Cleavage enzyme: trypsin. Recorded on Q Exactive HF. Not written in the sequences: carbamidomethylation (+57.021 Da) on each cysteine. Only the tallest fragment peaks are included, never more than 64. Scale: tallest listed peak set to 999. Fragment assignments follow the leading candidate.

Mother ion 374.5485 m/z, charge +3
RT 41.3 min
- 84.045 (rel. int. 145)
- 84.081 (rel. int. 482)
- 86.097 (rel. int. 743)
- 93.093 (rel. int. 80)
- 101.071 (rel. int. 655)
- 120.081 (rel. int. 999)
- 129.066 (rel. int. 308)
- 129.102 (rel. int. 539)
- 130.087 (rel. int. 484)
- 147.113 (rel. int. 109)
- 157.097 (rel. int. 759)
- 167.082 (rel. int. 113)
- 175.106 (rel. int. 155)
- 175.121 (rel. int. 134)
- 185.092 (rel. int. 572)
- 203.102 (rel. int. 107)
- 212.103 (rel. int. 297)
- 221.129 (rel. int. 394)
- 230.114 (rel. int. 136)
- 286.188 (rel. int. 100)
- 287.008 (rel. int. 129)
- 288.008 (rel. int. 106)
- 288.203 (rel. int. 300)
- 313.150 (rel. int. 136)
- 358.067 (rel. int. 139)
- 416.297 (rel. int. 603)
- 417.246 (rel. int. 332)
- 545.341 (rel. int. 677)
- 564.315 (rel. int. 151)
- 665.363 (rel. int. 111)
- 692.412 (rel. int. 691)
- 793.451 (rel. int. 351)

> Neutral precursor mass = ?
From (m/z − 1.00728) × 3 we get 1120.624 Da.

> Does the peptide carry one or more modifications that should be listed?
No, none to report.

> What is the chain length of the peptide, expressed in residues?
The peptide is 10 residues long.

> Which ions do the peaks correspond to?
  147.11 y1
  416.30 y3
  545.34 y4
  692.41 y5
  793.45 y6
  157.10 b2
  130.09 y1-NH3
  286.19 y2-NH3
  129.10 a2
  101.07 int(GA-CO)
  129.07 int(GA)
  175.11 int(TT-CO)
  185.09 int(TT-H2O)
  203.10 int(TT)
  212.10 int(GAT-H2O)
  230.11 int(GAT)
  84.05 imm(E-H2O)
  84.08 imm(K-NH3)
  86.10 imm(L/I)
  120.08 imm(F)

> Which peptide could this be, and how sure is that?
VGATTFELRK
Confidence: secure

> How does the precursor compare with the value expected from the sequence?
The calculated m/z is 374.5486, so the error is -0.3 ppm.